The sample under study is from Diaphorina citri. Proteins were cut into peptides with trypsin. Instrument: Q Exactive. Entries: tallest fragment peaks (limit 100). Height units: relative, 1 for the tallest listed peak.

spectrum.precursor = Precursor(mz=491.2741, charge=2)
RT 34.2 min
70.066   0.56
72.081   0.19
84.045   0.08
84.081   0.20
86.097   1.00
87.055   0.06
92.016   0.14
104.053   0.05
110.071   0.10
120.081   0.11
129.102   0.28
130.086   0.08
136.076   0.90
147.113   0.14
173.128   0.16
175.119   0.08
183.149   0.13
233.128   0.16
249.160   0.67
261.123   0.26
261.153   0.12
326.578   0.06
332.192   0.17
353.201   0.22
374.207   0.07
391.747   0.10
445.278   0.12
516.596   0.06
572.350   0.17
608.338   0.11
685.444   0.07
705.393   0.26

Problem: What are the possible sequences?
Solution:
#1 YIPYLANK | 99%

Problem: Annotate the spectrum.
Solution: 147.113 -> y1, 261.153 -> y2, 332.192 -> y3, 445.278 -> y4, 608.338 -> y5, 705.393 -> y6, 353.201 -> y6²⁺, 374.207 -> b3, 129.102 -> y1-H2O, 130.086 -> y1-NH3, 249.160 -> a2, 233.128 -> internal PY-CO, 261.123 -> internal PY, 70.066 -> imm. P, 84.081 -> imm. K-NH3, 86.097 -> imm. L/I, 87.055 -> imm. N, 136.076 -> imm. Y